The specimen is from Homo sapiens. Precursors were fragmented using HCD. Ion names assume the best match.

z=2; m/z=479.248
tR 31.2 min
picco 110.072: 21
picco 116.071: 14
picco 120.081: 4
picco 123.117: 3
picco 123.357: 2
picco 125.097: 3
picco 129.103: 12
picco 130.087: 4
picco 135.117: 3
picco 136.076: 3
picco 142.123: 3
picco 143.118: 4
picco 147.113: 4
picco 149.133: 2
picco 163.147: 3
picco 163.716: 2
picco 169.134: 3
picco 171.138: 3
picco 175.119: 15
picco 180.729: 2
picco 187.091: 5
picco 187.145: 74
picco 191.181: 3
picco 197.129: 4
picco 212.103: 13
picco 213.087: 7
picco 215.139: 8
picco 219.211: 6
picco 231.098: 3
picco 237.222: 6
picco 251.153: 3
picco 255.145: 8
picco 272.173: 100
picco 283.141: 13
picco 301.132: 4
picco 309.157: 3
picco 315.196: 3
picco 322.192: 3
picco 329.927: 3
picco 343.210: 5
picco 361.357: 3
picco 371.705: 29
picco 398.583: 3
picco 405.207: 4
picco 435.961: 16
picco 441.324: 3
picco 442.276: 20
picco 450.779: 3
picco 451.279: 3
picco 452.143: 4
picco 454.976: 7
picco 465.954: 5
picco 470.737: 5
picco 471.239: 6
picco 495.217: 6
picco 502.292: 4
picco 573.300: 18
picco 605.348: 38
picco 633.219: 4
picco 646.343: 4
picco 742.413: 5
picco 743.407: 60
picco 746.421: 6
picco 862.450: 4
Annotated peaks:
175.119,y1
272.173,y2
343.210,y3
442.276,y4
605.348,y5
742.413,y6
371.705,y6^2
255.145,y2-NH3
470.737,precursor-NH3^2
471.239,internal HYVA
110.072,imm(H)
136.076,imm(Y)
Top hit: NTHYVAPR
Confidence: firm
Elemental formula: C42H64N14O12 | Explained intensity: 40% | Backbone bonds with an ion: 6 of 7 | Neutral mass: 956.481 Da | Order not fixed by the main ion series: N1-T2